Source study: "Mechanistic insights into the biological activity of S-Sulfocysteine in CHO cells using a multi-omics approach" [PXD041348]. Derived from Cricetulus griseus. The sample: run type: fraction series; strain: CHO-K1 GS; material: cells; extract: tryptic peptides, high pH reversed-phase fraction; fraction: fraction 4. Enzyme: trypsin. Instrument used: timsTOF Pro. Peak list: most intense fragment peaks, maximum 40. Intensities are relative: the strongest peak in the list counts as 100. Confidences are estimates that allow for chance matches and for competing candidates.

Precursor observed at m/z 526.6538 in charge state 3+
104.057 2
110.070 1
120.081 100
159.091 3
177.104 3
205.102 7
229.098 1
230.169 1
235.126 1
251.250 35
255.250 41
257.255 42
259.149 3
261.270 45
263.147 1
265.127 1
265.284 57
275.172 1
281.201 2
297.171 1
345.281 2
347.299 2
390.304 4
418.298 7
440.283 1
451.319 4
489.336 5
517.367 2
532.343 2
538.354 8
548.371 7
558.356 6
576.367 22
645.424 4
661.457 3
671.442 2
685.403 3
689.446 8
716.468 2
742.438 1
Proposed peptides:
#1 [+304.2071]-IASIFGFSK[+304.2071] [very strong, 99%]
Monoisotopic mass: 1576.9474 Da
Precursor error: -5.0 ppm
Share of listed intensity explained: 40%
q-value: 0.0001
From protein: Poly [ADP-ribose] polymerase (Parp14, A0A9J7FTT6)
Protein positions: 1387-1395
Residues the ladder does not order: G6-F7
Fragment matches: 120.081 is F immonium | 576.367 is b3 | 689.446 is b4 | 538.354 is y2 | 548.371 is a3 | 418.298 is b1 | 558.356 is b3-H2O | 489.336 is b2 | 451.319 is y1 | 390.304 is a1 | 661.457 is a4 | 671.442 is b4-H2O | 742.438 is y4